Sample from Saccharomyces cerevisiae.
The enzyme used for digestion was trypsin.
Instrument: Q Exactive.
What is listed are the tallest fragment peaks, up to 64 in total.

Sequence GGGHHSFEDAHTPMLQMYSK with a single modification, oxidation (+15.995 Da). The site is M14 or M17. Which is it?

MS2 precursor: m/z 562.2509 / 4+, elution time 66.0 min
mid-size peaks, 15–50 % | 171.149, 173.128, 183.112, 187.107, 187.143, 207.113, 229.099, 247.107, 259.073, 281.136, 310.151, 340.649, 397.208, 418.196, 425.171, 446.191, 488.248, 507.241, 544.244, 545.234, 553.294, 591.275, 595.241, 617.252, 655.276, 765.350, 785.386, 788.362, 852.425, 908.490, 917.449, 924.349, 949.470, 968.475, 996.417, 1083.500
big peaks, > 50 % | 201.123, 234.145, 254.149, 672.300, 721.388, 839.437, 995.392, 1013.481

y4+ at 544.244, y5+ at 672.300 and y6+ at 785.386 can be explained by M17 but not by M14. The site of modification is M17; the peptide is GGGHHSFEDAHTPMLQM[Oxidation]YSK.

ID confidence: firm, 99%
Fragment matches: [(1013.481, "y8+"), (995.392, "b10+"), (234.145, "y2+"), (672.300, "y5+"), (721.388, "y6-CH4SO+"), (924.349, "b9+"), (507.241, "y8++"), (544.244, "y4+"), (785.386, "y6+"), (397.208, "y3+"), (418.196, "a5+"), (655.276, "y5-NH3+"), (446.191, "b5+"), (852.425, "y7-CH4SO+"), (617.252, "b12++"), (310.151, "int AHT"), (340.649, "b7++")]